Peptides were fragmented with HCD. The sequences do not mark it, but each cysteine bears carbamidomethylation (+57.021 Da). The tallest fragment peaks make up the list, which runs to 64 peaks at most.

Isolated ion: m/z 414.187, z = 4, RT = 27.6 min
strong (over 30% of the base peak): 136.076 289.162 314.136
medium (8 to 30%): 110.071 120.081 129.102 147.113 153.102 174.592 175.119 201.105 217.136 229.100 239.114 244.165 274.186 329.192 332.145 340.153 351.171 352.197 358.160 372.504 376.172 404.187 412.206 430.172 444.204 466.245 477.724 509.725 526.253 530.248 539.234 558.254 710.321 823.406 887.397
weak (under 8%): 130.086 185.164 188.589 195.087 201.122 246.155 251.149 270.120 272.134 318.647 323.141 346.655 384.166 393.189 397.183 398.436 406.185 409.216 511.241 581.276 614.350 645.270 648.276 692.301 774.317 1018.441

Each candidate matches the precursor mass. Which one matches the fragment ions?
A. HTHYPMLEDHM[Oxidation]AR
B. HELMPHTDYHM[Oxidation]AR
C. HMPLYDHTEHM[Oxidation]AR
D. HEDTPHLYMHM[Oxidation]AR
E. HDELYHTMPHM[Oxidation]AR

Answer A: HTHYPMLEDHM[Oxidation]AR. A count of matched b and y ions gives 21 for A, 6 for B, 4 for C, 4 for D and 4 for E.

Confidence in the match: 99%
Assigned peaks: y1 175.119 | y2 246.155 | y3 393.189 | y4 530.248 | y5 645.270 | y5²⁺ 323.141 | y6 774.317 | y7 887.397 | y7²⁺ 444.204 | y8 1018.441 | y8²⁺ 509.725 | y8³⁺ 340.153 | y9²⁺ 558.254 | y9³⁺ 372.504 | b2 239.114 | b3 376.172 | b3²⁺ 188.589 | b4 539.234 | b4²⁺ 270.120 | b5²⁺ 318.647 | b6²⁺ 384.166 | y3-CH4SO 329.192 | y5-CH4SO 581.276 | y5-H2O²⁺ 314.136 | y6-CH4SO 710.321 | y7-CH4SO 823.406 | y7-CH4SO²⁺ 412.206 | y8-CH4SO²⁺ 477.724 | y9-CH4SO²⁺ 526.253 | b3-H2O 358.160 | a4 511.241 | int PM-CO 201.105 | int PM 229.100 | imm H 110.071 | imm Y 136.076